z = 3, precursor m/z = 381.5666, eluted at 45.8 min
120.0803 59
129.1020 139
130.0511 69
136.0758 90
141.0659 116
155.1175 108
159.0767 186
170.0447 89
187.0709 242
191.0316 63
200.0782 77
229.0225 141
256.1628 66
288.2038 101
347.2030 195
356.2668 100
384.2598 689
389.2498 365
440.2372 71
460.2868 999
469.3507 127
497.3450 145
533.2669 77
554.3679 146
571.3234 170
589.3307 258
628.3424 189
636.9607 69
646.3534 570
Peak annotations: 288.2038 [y2]; 389.2498 [y3]; 460.2868 [y4]; 589.3307 [y5]; 646.3534 [y6]; 384.2598 [b4]; 497.3450 [b5]; 554.3679 [b6]; 571.3234 [y5-18]; 628.3424 [y6-18]; 356.2668 [a4]; 469.3507 [a5]; 159.0767 [int(GE-28)]; 187.0709 [int(GE)]
Possible peptides:
- KLAAIGEATRL (confident)
Modifications: none; Monoisotopic mass: 1141.6819 Da; Error: -3.4 ppm; Matched intensity: 75%; Cleavages seen: 6 of 10; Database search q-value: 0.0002; Protein's organism: Homo sapiens; Residues the ladder does not order: K1-A4, R10-L11

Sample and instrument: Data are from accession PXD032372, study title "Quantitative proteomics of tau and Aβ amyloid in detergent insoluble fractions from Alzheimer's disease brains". Sample species: Homo sapiens. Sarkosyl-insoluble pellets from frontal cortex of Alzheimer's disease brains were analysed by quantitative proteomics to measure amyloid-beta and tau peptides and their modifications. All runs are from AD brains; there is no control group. Recorded for this sample: material: frontal cortex; clinical group: Alzheimer's disease. Protease used: Lys-N. Precursors were fragmented using HCD; instrument: Orbitrap Eclipse.